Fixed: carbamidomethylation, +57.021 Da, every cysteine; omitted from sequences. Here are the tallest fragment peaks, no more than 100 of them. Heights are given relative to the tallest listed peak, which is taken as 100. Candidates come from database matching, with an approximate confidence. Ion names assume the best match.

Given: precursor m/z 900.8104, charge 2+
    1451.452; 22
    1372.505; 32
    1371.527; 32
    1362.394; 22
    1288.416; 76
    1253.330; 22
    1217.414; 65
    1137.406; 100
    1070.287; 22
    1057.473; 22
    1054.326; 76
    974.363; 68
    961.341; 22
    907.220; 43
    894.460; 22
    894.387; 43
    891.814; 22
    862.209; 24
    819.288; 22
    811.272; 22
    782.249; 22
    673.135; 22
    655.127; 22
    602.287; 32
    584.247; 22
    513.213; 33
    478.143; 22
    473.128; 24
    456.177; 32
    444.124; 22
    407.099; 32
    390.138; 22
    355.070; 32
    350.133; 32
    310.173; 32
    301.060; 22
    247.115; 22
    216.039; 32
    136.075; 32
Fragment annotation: y2 +YK 310.17 | y4 +YE 602.29 | y6 +YE 894.39 | y7 +Y(+79.97) 1137.41 | y9 +YA 1371.53 | b2 +Y(+79.97)G 301.06 | b6 907.22 | b7 +Y 1070.29 | b9 +EY 1362.39 | a1 216.04 | precursor-18(2+) 891.81 | int. GEY 350.13 | int. YEY 456.18 | imm Y 136.08
Hits:
1. Y(+79.97)GEYAY(+79.97)YEYEYK | 65%
2. YGEY(+79.97)AY(+79.97)YEYEYK | 15%
3. YGEYAY(+79.97)Y(+79.97)EYEYK | 10%
Too few site-determining ions to place the modification firmly.

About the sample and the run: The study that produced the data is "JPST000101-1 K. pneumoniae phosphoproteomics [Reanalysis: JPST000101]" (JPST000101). The origin of the sample is Klebsiella pneumoniae. The sample: extract: phosphopeptide enrichment. Enzymatic digestion was performed using trypsin. Instrument used: TripleTOF 5600.